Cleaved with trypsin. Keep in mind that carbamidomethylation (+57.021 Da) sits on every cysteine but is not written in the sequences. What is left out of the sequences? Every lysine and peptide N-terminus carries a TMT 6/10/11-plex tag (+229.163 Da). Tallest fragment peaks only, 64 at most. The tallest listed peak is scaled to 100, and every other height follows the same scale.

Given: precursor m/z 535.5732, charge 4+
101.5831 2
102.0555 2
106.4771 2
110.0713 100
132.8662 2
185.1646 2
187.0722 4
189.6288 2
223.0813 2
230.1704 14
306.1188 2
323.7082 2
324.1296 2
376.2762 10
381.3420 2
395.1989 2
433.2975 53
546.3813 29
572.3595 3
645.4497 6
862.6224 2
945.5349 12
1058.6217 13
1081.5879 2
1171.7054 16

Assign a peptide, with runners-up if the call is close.
IFRPSDLIHGEVLGK (confidence 0.99)

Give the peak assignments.
m/z 102.0555: immonium E
m/z 110.0713: immonium H
m/z 187.0722: int GE
m/z 230.1704: cleaved tag
m/z 306.1188: int HGE-18
m/z 324.1296: int HGE
m/z 376.2762: y1
m/z 433.2975: y2
m/z 546.3813: y3
m/z 645.4497: y4
m/z 945.5349: b6
m/z 1058.6217: b7
m/z 1171.7054: b8

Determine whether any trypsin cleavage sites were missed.
No site was missed.

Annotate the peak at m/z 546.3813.
At m/z 546.3813: y3, corresponding to the last 3 residues (LGK), charge 1+.

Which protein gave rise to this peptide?
LIM domain kinase 1 (LIMK1, P53667), residues 333 to 347.

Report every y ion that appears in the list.
y1, y2, y3 and y4.